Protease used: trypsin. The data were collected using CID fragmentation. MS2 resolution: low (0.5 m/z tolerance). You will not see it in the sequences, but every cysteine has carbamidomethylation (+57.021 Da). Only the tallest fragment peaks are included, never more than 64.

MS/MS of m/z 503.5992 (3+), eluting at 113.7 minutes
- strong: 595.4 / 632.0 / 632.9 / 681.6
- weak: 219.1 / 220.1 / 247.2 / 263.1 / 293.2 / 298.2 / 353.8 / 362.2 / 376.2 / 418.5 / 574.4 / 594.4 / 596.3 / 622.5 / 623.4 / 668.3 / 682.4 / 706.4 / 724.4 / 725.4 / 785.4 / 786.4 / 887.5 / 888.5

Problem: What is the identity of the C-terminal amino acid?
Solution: The residue is lysine (K).

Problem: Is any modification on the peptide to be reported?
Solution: No, none.

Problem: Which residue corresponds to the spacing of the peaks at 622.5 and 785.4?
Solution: The gap comes to 162.9. The residue that fits is tyrosine (Y), residue mass 163.1.

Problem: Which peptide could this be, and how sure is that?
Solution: FVDFLYEPTLHK 0.99

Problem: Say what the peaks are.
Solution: 219.1 a(2), 247.2 b(2), 298.2 y(5)^2, 362.2 b(3), 574.4 y(9)^2, 595.4 y(5), 596.3 y(5)+i, 622.5 b(5), 632.0 y(10)^2, 681.6 y(11)^2, 724.4 y(6), 725.4 y(6)+i, 785.4 b(6), 887.5 y(7), 888.5 y(7)+i

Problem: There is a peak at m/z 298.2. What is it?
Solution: m/z 298.2 is due to y(5)^2, that is, the last 5 residues (PTLHK), charge 2+.

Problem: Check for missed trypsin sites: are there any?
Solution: It has none.

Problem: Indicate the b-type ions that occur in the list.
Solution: b2, b3, b5 and b6.